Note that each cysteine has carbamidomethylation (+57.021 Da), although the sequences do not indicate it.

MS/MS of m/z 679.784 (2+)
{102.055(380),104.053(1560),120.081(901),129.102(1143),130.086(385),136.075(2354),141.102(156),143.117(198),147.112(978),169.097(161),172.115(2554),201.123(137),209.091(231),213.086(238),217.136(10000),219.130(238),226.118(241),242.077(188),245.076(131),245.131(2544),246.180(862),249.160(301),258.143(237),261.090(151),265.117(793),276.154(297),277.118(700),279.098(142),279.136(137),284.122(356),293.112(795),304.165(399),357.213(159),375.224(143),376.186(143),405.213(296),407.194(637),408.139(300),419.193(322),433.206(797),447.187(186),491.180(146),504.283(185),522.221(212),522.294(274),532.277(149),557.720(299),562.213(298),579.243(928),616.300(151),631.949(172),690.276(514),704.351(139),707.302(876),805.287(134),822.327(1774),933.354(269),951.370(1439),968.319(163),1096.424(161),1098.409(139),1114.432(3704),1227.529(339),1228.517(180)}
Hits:
1. MIYEDQGDMEK | high, 99%
Modifications: none; Intensity explained: 73%; Bond coverage: 9 of 10; Protein's organism: Homo sapiens
Assignments:
mz,ion
102.055,immonium E
104.053,immonium M
129.102,y1-H2O
130.086,y1-NH3
136.075,immonium Y
147.112,y1
217.136,a2
245.076,int(ED)
245.131,b2
258.143,y2-H2O
261.090,int(ME)
265.117,int(YE-CO)
276.154,y2
293.112,int(YE)
407.194,y3
408.139,int(YED)
522.221,y4
557.720,y9++
562.213,y5-NH3
579.243,y5
690.276,y6-NH3
707.302,y6
822.327,y7
933.354,y8-H2O
951.370,y8
1096.424,y9-H2O
1114.432,y9

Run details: The specimen is from Homo sapiens. Sample details: strain: K562; treatment: none (nuclear proteome); extract: nuclear extract, FASP digest; method: label-free, SAX fractionation; fraction: SAX pH 3. Fragmentation mode: HCD.